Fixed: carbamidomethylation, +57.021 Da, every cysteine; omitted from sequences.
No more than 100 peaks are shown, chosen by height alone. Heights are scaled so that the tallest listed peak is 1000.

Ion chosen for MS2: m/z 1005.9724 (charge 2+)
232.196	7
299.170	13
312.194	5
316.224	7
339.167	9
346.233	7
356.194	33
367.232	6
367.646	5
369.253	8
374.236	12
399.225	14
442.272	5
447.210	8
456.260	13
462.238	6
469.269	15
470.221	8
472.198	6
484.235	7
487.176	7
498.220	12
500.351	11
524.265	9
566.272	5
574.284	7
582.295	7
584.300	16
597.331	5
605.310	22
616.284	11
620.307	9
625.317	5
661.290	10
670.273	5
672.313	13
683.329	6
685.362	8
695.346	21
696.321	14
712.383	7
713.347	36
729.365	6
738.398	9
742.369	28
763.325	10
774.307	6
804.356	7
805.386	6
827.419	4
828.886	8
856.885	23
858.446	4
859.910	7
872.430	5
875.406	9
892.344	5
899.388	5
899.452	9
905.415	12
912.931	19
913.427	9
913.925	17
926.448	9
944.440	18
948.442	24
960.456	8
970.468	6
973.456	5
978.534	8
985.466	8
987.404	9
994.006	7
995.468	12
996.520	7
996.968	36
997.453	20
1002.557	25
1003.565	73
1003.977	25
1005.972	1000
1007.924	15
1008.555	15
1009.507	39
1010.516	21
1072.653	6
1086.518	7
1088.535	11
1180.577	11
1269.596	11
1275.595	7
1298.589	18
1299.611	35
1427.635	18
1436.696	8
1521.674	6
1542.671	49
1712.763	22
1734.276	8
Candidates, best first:
  NALGIDEPDAAAMHMEIGR - 99%
Modifications: none
Formula: C83H135N25O29S2
Precursor mass error: +0.2 ppm
Intensity explained: 65%
Bonds covered: 9 of 18
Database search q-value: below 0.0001
Order taken from the database: N1-L3, P8-D9, A12-M13, M15-R19
Fragment ions: 605.31 y5; 742.37 y6; 944.44 y8; 1086.52 y10; 1298.59 y12; 1427.64 y13; 1542.67 y14; 1712.76 y16; 856.89 y16++; 299.17 b3; 356.19 b4; 469.27 b5; 584.30 b6; 713.35 b7; 1269.60 b13; 456.26 y4-H2O; 926.45 y8-H2O; 763.33 y14-NH3++; 339.17 b4-NH3; 695.35 b7-H2O; 696.32 b7-NH3; 996.97 precursor-H2O++; 997.45 precursor-NH3++; 1005.97 precursor++; 399.23 int. LGID

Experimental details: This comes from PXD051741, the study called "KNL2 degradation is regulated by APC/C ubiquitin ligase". Sample organism: Arabidopsis thaliana. The sample: extract: IgG bead affinity purification, in-gel tryptic digest. Proteolysis: trypsin. Instrument for these spectra: maXis.